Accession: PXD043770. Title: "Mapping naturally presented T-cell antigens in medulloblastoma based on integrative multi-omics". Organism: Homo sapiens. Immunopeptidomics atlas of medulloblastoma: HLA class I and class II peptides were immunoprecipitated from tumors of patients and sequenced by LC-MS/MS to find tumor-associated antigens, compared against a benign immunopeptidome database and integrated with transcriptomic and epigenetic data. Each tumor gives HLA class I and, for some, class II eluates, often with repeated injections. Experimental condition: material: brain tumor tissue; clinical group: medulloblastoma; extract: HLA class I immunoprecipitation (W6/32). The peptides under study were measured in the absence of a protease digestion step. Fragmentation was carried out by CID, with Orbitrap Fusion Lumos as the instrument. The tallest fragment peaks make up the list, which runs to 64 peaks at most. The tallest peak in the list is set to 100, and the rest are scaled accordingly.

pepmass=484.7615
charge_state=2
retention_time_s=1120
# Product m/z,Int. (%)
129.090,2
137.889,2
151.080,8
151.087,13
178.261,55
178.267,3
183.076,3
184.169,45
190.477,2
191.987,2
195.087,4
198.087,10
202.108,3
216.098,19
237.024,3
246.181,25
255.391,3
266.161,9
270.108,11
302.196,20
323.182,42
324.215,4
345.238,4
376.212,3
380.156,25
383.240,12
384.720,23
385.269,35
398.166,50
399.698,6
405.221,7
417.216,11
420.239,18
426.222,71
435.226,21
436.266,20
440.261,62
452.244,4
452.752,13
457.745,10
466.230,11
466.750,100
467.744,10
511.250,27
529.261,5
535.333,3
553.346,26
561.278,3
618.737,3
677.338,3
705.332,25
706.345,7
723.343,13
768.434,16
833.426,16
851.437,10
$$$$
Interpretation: EASQLGHKV (prob. 0.99)
PTMs: none | Precursor mass error: -0.3 ppm | Cleavages seen: 7 of 8 | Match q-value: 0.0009 | From protein: Talin-1 (TLN1, Q9Y490) | Neutral mass: 967.508 Da | Stretches of unproven order: S3-Q4
Explained peaks:
246.181,y2
383.240,y3
440.261,y4
553.346,y5
768.434,y7
384.720,y7^2
420.239,y8^2
529.261,b5
723.343,b7
851.437,b8
426.222,b8^2
376.212,y7-17^2
183.076,b2-18
270.108,b3-18
398.166,b4-18
511.250,b5-18
705.332,b7-18
833.426,b8-18
417.216,b8-18^2
195.087,internal-GH
198.087,internal-SQ-18
216.098,internal-SQ
266.161,internal-HK
323.182,internal-GHK
436.266,internal-LGHK